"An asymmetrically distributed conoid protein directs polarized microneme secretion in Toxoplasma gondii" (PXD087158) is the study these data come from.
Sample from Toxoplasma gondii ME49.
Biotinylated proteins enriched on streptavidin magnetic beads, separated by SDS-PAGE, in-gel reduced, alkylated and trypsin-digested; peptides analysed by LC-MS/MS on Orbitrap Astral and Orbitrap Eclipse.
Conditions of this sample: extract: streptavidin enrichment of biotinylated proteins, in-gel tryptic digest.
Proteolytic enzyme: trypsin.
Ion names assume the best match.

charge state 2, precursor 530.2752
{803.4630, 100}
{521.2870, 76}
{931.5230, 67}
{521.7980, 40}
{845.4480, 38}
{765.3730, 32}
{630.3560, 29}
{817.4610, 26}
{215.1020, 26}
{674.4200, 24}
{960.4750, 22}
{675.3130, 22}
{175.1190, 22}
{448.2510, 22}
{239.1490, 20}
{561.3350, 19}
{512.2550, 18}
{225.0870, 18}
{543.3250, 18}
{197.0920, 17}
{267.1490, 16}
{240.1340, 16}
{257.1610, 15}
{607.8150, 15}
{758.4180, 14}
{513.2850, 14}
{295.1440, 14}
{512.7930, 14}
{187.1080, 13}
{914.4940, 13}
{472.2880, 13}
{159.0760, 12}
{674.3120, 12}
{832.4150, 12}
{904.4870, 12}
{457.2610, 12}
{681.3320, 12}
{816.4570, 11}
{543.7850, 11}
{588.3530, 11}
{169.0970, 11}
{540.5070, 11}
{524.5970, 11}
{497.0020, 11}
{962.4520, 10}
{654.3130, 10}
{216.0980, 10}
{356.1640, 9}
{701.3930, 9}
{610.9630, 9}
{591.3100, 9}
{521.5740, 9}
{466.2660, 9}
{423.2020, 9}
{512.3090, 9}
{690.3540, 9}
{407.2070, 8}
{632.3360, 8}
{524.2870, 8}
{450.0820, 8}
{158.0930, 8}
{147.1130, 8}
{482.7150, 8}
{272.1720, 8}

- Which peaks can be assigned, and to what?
  175.1190 = y(1); 272.1720 = y(2); 472.2880 = y(4); 543.3250 = y(5); 630.3560 = y(6); 701.3930 = y(7); 758.4180 = y(8); 845.4480 = y(9); 960.4750 = y(10); 215.1020 = b(2); 158.0930 = y(1)-17; 197.0920 = b(2)-18; 187.1080 = a(2); 216.0980 = internal-SGA

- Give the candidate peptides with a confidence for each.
    VDSGASALSPR [confident]
Probable second peptide in the scan: KQELLSVSR [z=2] - 257.1610 = b(2); 448.2510 = y(4); 561.3350 = y(5); 674.4200 = y(6); 803.4630 = y(7); 931.5230 = y(8)